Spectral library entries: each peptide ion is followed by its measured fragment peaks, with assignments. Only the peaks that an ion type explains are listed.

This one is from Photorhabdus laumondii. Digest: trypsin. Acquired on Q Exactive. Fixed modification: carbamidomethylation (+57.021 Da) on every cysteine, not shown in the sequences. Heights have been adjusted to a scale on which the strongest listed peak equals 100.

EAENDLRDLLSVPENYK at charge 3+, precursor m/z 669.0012
1337.669;2 b(12)-18
1256.613;3 b(11)
1238.600;10 b(11)-18
1169.580;2 b(10)
1152.568;4 b(10)-18 isotope
1151.577;3 b(10)-18
1056.504;9 b(9)
1038.486;23 b(9)-18
949.500;7 y(8)
943.412;8 b(8)
938.474;3 y(16)^2+
925.401;29 b(8)-18
902.958;11 y(15)^2+
894.452;3 y(15)-17^2+
836.415;31 y(7)
810.376;2 b(7)-18
781.418;4 y(13)^2+
749.382;10 y(6)
723.901;7 y(12)^2+
667.360;2 y(11)^2+
650.315;100 y(5)
633.290;6 y(5)-17
632.305;4 y(5)-18
553.262;5 y(4)
541.188;5 b(5)-18
504.209;8 internal PENY
500.245;3 internal DLRD
472.211;3 b(8)^2+
463.204;6 b(8)-18^2+
424.219;13 y(3)
407.193;3 y(3)-17
385.219;3 internal DLR
341.146;14 internal PEN
325.661;20 y(5)^2+
312.119;4 b(3)-18
310.176;5 y(2)
244.092;2 internal EN
227.103;5 internal PE
226.082;2 internal EN-18
201.124;5 internal LS
201.087;8 b(2)
199.108;2 internal PE-28
187.108;2 internal SV
183.113;2 internal LS-18
183.077;11 b(2)-18
173.092;14 a(2)
159.113;6 internal SV-28
147.113;4 y(1)
Estimated confidence: 99%

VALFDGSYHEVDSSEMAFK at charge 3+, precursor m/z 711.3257
1442.626;5 y(12)
1279.564;23 y(11)
1142.504;30 y(10)
1016.954;26 y(18)^2+
1013.461;27 y(9)
981.433;45 y(17)^2+
924.891;77 y(16)^2+
914.392;24 y(8)
851.356;58 y(15)^2+
842.348;4 y(15)-18^2+
799.365;21 y(7)
793.844;41 y(14)^2+
721.816;9 y(12)^2+
640.285;26 y(11)^2+
496.259;16 y(4)
376.186;5 internal LFD
365.218;20 y(3)
294.181;40 y(2)
284.197;26 b(3)
276.171;6 y(2)-18
267.108;5 internal HE
263.103;4 internal FD
261.159;8 internal LF
233.165;27 internal LF-28
185.129;8 internal AL
171.113;100 b(2)
157.134;12 internal AL-28
147.113;25 y(1)
Estimated confidence: 99%

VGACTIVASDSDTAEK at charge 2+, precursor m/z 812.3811
1396.626;4 y(13)
1236.597;30 y(12)
1135.548;34 y(11)
1022.464;100 y(10)
1004.453;5 y(10)-18
923.396;87 y(9)
905.384;4 y(9)-18
852.358;41 y(8)
765.326;11 y(7)
701.367;4 b(7)
683.356;3 b(7)-18
650.299;14 y(6)
602.297;12 b(6)
584.286;18 b(6)-18
574.303;9 a(6)
563.267;4 y(5)
503.227;7 y(10)-17^2+
489.213;8 b(5)
474.239;4 internal CTIV
471.202;14 b(5)-18
461.219;4 a(5)
448.241;15 y(4)
390.144;5 internal GACT
388.165;12 b(4)
375.171;6 internal CTI
360.171;9 a(4)
357.160;7 internal CTI-18
347.194;6 y(3)
333.122;4 internal ACT
315.112;3 internal ACT-18
289.097;8 internal GAC
276.156;4 y(2)
262.086;5 internal CT
258.145;3 y(2)-18
244.075;4 internal CT-18
232.075;3 internal AC
228.135;14 b(3)
157.097;13 b(2)
147.113;4 y(1)
133.043;15 imm. C(cam)
129.103;3 a(2)
Estimated confidence: 99%